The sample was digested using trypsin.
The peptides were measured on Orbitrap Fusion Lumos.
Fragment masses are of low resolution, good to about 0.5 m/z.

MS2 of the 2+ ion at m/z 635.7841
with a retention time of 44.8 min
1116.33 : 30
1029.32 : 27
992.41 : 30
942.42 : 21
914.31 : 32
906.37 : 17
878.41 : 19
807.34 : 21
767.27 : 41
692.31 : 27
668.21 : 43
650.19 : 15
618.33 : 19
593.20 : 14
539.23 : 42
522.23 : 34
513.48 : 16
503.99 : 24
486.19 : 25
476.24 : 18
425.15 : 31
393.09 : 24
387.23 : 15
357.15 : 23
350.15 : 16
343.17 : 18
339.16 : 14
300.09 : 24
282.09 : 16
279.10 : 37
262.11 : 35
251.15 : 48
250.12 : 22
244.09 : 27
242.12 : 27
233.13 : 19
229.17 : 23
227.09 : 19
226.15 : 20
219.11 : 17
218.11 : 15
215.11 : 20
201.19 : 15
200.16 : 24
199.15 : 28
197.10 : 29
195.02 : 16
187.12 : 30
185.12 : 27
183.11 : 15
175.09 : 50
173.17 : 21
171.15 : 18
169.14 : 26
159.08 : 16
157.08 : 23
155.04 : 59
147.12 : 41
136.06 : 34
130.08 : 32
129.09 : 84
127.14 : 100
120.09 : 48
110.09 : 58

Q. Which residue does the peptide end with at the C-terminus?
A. Lysine [K].

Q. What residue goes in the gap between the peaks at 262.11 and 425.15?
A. Observed 163.04, residue mass 163.06, matched to tyrosine (Y).

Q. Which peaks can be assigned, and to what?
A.
| m/z | ion |
|---|---|
| 120.09 | immonium F |
| 127.14 | a2 |
| 129.09 | y1-H2O |
| 136.06 | immonium Y |
| 147.12 | y1 |
| 155.04 | b2 |
| 242.12 | b3 |
| 244.09 | y2-H2O |
| 262.11 | y2 |
| 339.16 | b4-H2O |
| 357.15 | b4 |
| 425.15 | y3 |
| 486.19 | b5-H2O |
| 539.23 | y4 |
| 650.19 | y5-H2O |
| 668.21 | y5 |
| 767.27 | y6 |
| 914.31 | y7 |
| 992.41 | b9-NH3 |
| 1029.32 | y8 |
| 1116.33 | y9 |

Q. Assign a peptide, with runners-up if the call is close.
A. GPSDFVENYDK (confidence 99%)

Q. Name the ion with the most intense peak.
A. m/z 127.14 = a2; the first 2 residues (GP), charge 1+, minus CO.

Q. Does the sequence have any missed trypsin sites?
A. No missed cleavages.

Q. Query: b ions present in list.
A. b2, b3 and b4.

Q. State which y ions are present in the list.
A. y1, y2, y3, y4, y5, y6, y7, y8 and y9.